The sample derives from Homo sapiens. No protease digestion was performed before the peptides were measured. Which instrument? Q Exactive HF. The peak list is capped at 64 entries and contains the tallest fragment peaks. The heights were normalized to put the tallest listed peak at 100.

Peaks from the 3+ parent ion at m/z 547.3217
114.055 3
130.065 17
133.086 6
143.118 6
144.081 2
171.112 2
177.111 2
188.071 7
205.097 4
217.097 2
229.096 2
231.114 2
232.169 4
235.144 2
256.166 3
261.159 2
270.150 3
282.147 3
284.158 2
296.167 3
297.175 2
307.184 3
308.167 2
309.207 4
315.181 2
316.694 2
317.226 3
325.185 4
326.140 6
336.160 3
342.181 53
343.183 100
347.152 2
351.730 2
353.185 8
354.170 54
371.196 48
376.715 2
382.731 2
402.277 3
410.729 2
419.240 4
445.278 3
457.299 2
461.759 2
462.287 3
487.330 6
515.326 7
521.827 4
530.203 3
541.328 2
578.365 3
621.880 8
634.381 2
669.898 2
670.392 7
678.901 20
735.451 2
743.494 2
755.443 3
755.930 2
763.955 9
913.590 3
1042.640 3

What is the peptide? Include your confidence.
(ac)-AGLNSLEAVKRKIQA (99%)

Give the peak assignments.
b1+ 114.055
a3+ 256.166
b3+ 284.158
y8++ 457.299
y9++ 521.827
precursor-H2O+++ 541.328
y10++ 578.365
y11++ 621.880
y12-H2O++ 669.898
y12-NH3++ 670.392
y12++ 678.901
y13++ 735.451
y6+ 743.494
y14-NH3++ 755.443
y14++ 763.955
y8+ 913.590
y9+ 1042.640

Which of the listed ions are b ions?
b1 and b3.

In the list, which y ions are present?
y6, y8, y9, y10, y11, y12, y13 and y14.

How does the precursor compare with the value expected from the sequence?
Theoretical m/z = 547.3212, thus error = +1.0 ppm.

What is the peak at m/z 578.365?
What appears at m/z 578.365 is y10++, namely the last 10 residues (LEAVKRKIQA), charge 2+.